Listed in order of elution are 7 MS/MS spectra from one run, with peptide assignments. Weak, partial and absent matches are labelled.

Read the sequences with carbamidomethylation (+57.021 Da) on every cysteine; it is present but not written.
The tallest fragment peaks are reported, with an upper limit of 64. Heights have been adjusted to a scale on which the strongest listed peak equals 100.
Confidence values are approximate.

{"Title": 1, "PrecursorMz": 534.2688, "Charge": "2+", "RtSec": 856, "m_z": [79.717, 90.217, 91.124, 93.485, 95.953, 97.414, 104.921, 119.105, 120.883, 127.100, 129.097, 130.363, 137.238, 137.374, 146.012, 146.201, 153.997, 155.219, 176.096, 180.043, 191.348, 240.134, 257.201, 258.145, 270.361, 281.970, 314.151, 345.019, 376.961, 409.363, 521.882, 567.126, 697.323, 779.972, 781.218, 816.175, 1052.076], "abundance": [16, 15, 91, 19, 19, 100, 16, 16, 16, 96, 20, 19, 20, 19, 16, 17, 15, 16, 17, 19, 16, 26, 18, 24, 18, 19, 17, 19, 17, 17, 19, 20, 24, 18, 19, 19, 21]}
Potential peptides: no reliable match
Neutral mass: 1066.523 Da

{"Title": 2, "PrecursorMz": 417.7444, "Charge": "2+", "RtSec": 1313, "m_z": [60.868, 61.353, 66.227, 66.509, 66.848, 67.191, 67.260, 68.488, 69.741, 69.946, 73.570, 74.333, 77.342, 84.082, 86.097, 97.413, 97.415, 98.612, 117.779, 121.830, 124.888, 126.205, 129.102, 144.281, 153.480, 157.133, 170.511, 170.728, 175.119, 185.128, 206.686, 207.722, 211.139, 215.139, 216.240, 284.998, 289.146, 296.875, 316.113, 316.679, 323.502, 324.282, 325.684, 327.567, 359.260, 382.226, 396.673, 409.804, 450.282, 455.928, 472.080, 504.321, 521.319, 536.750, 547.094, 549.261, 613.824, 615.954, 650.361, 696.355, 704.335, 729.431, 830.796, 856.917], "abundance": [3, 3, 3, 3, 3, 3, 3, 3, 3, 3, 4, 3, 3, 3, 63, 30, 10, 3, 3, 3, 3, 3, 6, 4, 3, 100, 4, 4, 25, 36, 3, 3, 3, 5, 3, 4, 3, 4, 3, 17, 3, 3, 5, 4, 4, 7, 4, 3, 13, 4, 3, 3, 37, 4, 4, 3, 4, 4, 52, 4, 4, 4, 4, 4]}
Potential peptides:
#1 ALEAFKR, more likely than not, 70%
Neutral mass: 833.474 Da
Peak labels: [(175.119, "y1"), (450.282, "y3"), (521.319, "y4"), (650.361, "y5"), (325.684, "y5 2+"), (382.226, "y6 2+"), (185.128, "b2"), (316.679, "y5-H2O 2+"), (157.133, "a2"), (84.082, "immonium K-NH3"), (86.097, "immonium L/I")]

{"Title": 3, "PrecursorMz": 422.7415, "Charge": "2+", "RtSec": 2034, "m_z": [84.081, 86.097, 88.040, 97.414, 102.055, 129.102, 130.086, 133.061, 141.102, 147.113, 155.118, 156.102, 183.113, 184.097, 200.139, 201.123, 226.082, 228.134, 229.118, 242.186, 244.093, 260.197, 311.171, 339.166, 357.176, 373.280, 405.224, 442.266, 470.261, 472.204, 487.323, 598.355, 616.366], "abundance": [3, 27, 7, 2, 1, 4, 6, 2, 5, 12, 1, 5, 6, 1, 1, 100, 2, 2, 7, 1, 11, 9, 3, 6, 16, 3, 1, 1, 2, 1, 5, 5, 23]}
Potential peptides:
#1 DIENLIK, highly likely, 85%
Precursor error: -2.1 ppm; Matched intensity: 90%; Cleavages seen: 5 of 6; Neutral mass: 843.468 Da
Peak labels: [(147.113, "y1"), (260.197, "y2"), (373.280, "y3"), (487.323, "y4"), (616.366, "y5"), (229.118, "b2"), (472.204, "b4"), (129.102, "y1-H2O"), (130.086, "y1-NH3"), (242.186, "y2-H2O"), (598.355, "y5-H2O"), (88.040, "a1"), (201.123, "a2"), (200.139, "internal NL-CO"), (226.082, "internal EN-H2O"), (228.134, "internal NL"), (244.093, "internal EN"), (339.166, "internal IEN-H2O"), (357.176, "internal IEN"), (470.261, "internal IENL"), (84.081, "immonium K-NH3"), (86.097, "immonium L/I"), (102.055, "immonium E")]

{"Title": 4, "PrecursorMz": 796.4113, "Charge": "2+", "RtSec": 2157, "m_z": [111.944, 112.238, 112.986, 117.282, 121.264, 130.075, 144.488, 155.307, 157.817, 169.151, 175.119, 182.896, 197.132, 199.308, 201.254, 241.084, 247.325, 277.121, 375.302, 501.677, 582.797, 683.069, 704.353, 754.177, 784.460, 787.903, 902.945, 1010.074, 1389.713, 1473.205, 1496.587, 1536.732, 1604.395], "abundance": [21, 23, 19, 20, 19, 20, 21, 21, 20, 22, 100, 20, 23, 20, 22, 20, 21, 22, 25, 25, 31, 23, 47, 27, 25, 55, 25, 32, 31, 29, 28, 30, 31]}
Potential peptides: unassigned
Neutral mass: 1590.808 Da

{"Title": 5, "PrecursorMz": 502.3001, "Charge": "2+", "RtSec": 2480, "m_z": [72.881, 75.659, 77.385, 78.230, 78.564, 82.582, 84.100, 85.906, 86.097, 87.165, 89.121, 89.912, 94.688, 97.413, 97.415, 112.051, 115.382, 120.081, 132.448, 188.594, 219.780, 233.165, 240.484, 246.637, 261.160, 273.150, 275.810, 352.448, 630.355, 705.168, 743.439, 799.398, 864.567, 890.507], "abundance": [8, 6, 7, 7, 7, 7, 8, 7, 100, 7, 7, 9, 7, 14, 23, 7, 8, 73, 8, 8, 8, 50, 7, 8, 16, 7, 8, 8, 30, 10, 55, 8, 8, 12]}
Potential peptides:
#1 IFLENVIR, about even, 55%
Neutral mass: 1002.586 Da
Peak labels: [(630.355, "y5"), (743.439, "y6"), (890.507, "y7"), (261.160, "b2"), (233.165, "a2"), (86.097, "immonium L/I"), (120.081, "immonium F")]

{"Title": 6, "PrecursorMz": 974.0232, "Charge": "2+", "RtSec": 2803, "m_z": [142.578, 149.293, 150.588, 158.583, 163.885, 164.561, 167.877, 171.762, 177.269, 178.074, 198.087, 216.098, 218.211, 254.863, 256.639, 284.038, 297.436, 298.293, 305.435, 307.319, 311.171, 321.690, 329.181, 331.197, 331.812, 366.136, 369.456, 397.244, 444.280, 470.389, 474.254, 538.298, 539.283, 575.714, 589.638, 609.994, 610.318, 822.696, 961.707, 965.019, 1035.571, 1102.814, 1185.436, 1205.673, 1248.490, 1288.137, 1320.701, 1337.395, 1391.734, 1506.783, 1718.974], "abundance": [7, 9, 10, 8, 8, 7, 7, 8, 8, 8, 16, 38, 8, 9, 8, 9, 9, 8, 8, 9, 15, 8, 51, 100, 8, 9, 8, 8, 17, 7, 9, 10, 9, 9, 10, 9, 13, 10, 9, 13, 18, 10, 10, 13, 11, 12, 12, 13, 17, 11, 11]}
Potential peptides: no reliable match
Neutral mass: 1946.032 Da

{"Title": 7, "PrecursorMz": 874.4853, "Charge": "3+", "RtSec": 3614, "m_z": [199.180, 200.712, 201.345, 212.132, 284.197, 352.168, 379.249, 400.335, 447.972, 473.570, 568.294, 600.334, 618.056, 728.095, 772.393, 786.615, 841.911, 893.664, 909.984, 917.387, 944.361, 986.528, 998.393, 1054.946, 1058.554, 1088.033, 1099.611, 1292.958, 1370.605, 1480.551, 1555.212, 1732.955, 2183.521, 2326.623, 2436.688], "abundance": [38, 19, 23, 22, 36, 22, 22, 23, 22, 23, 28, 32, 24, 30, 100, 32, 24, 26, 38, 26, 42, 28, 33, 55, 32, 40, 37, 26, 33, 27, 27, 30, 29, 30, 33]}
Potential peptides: unknown
Neutral mass: 2620.434 Da

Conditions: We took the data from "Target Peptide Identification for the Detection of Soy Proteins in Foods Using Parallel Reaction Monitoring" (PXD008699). Sample species: Glycine max. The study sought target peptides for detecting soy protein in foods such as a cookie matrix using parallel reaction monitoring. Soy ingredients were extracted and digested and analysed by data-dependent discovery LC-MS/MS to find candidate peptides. Recorded for this sample: material: seed (soy ingredient); extract: Tris-HCl urea DTT PVPP buffer, tryptic digest. The sample was digested using trypsin. Spectra from Q Exactive, fragmentation method HCD.